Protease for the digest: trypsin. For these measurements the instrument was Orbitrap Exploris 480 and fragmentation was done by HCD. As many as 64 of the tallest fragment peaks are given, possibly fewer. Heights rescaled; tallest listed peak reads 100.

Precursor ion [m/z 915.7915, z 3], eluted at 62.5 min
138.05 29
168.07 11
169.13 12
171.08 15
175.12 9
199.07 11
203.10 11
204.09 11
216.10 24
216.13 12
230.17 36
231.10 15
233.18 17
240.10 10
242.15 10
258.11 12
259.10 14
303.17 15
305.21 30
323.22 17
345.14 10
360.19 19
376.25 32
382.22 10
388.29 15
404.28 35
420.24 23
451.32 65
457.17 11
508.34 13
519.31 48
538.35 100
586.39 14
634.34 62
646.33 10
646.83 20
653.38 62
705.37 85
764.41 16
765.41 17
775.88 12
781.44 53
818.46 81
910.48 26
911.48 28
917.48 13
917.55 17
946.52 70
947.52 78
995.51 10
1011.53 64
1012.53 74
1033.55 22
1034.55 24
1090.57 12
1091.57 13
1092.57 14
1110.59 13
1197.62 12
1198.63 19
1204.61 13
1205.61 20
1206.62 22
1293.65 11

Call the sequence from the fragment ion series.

At charge 3+, a precursor m/z of 915.7915 gives a neutral mass of 2744.353 Da.

y series read C-terminus first; origin at water plus a proton (19.018):
y1 451.32: +432.30 = K(+304.21)
y2 538.35: +87.03 = S
y3 653.38: +115.03 = D
y4 781.44: +128.06 = Q
y5 910.48: +129.04 = E
y6 1011.53: +101.05 = T
y7 1110.59: +99.06 = V
y8 1197.62: +87.03 = S
Delta (MH+ - last y): 1547.74 = residues left unassigned

b fragments, read from the N-terminus, starting with one proton (1.007):
b1 404.28: +403.27 = V with the terminal +304.21
b2 519.31: +115.03 = D
b3 634.34: +115.03 = a mass that would fit D
b4 705.37: +71.03 = A
b5 818.46: +113.09 = L/I
b6 946.52: +128.06 = Q
b7 1033.55: +87.03 = S
b8 1090.57: +57.02 = G
b9 1204.61: +114.04 = N

b 1204.61 plus y 1197.62 differs from the neutral mass plus two protons by 344.14 = residues left unassigned

That gives [+304.2071]-VD{115.03}ALQSGN{344.14}SVTEQDSK[+304.2071]; these steps do not settle the rest. L stands for leucine or isoleucine, which have the same mass.

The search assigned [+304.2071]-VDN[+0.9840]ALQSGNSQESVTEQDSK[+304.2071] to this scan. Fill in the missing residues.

115.03 = N[+0.9840] (calculated 115.027)
344.14 = SQE (calculated 344.133)
Total: 2744.360 Da calculated, 2744.353 Da from the precursor.

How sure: almost certain, 99%
Explained peaks: 203.10 internal TE-CO; 216.10 internal QS; 231.10 internal TE; 240.10 internal QE-H2O; 242.15 internal LQ; 258.11 internal QE; 259.10 internal SGN; 305.21 cleaved tag; 345.14 internal SQE; 382.22 y4-H2O²⁺; 404.28 b1; 451.32 y1; 519.31 b2; 538.35 y2; 634.34 b3; 653.38 y3; 705.37 b4; 764.41 y4-NH3; 781.44 y4; 818.46 b5; 910.48 y5; 911.48 y5 iso1; 946.52 b6; 947.52 b6 iso1; 1011.53 y6; 1012.53 y6 iso1; 1033.55 b7; 1034.55 b7 iso1; 1090.57 b8; 1091.57 b8 iso1; 1092.57 b8 iso2; 1110.59 y7; 1197.62 y8; 1204.61 b9